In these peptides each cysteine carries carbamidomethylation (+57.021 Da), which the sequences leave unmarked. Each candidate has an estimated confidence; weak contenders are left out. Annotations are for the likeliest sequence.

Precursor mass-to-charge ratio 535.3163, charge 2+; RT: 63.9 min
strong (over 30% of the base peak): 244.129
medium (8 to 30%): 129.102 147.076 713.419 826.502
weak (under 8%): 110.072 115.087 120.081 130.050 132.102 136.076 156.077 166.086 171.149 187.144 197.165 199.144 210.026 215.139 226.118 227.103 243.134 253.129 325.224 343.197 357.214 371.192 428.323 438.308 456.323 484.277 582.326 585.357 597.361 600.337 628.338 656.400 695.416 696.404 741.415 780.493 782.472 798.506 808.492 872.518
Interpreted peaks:
147.076 → y1
244.129 → y2
357.214 → y3
585.357 → b5
656.400 → b6
713.419 → b7
826.502 → b8
130.050 → y1-NH3
226.118 → y2-H2O
227.103 → y2-NH3
325.224 → b3-H2O
438.308 → b4-H2O
808.492 → b8-H2O
798.506 → a8
187.144 → int(TL-CO)
215.139 → int(TL)
243.134 → int(IE)
371.192 → int(IEAG)
Rank 1: KTLIEAGLPQ
Match probability: 99%
Not ruled out: -
Elemental formula: C48H84N12O15 | Matched intensity: 77% | Protein match: Heterogeneous nuclear ribonucleoprotein R (HNRNPR, O43390) | Residues whose order the peaks leave open: K1-E5

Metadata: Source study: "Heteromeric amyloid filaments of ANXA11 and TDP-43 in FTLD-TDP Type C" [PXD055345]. The biological source of the sample is Homo sapiens. The digesting enzyme was chymotrypsin. Precursors were fragmented using HCD; instrument: Q Exactive Plus.